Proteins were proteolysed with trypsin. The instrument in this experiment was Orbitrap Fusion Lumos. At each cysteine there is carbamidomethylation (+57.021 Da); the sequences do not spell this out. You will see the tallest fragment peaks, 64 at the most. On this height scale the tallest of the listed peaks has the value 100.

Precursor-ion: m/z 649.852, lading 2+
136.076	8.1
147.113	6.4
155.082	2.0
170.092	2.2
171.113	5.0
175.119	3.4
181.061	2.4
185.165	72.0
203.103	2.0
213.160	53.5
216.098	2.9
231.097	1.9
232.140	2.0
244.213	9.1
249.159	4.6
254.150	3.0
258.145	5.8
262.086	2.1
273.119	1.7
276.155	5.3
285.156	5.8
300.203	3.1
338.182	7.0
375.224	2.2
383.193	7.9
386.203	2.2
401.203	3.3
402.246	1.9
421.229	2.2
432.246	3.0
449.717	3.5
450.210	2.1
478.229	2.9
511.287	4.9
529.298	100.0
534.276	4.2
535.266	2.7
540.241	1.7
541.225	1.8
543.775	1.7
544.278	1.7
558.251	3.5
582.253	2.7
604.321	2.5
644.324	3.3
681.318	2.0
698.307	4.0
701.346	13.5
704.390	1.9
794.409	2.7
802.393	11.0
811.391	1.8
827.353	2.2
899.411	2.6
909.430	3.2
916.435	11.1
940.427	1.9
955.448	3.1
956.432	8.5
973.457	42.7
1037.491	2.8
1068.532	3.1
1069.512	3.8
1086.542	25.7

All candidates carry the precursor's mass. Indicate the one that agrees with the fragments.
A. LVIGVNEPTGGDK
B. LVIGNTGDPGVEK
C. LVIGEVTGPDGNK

B

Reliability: near certain, 99%
Fragment assignments: 147.113 is y1; 155.082 is int. PG; 171.113 is int. IG; 185.165 is a2; 213.160 is b2; 216.098 is int. NT; 254.150 is int. PGV; 258.145 is y2-H2O; 273.119 is int. GNT; 276.155 is y2; 285.156 is int. IGN; 375.224 is y3; 383.193 is int. PGVE; 386.203 is int. IGNT; 432.246 is y4; 449.717 is y9-H2O^2; 450.210 is y9-NH3^2; 478.229 is y10-H2O^2; 511.287 is y5-H2O; 529.298 is y5; 535.266 is y11-NH3^2; 543.775 is y11^2; 544.278 is y11^2 M+1; 644.324 is y6; 701.346 is y7; 802.393 is y8; 899.411 is y9-NH3; 916.435 is y9; 955.448 is y10-H2O; 956.432 is y10-NH3; 973.457 is y10; 1068.532 is y11-H2O; 1069.512 is y11-NH3; 1086.542 is y11